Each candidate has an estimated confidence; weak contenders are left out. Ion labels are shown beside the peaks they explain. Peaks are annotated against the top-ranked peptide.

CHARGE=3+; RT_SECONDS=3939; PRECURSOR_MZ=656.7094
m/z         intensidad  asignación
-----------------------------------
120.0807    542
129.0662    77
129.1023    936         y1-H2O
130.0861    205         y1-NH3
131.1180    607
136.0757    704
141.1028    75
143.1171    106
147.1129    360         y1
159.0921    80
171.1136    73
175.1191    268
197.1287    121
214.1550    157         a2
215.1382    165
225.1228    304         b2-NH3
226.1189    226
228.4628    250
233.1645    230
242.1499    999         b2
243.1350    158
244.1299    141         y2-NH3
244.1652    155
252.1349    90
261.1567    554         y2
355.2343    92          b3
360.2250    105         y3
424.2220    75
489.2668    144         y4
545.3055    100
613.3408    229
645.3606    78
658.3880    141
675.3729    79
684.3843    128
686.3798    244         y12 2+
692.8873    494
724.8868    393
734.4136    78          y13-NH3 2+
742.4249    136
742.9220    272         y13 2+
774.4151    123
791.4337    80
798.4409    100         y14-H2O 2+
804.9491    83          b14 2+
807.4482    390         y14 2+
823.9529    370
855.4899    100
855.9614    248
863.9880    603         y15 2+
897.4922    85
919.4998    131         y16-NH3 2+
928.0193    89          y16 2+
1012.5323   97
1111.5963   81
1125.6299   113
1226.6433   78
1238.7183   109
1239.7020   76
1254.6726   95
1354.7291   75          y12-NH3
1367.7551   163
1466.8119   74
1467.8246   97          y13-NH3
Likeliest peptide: LQIEIGKLRAELDEVNK, probability 99%
Modified residues: none; Chemical formula: C86H150N24O28; Theoretical neutral mass: 1967.1051 Da; Share of listed intensity explained: 45%; Backbone bonds with an ion: 9 of 16; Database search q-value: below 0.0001; Protein's organism: Homo sapiens; Residues whose order the peaks leave open: G6-D13

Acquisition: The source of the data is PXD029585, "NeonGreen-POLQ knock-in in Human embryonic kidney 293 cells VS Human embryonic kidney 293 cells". Origin (species): Homo sapiens. Recorded for this sample: strain: HEK-293T; material: nuclear extract; extract: mNeonGreen-Trap immunoprecipitation. Enzyme used for proteolysis: trypsin. Run on Orbitrap Exploris 480, fragmented with HCD.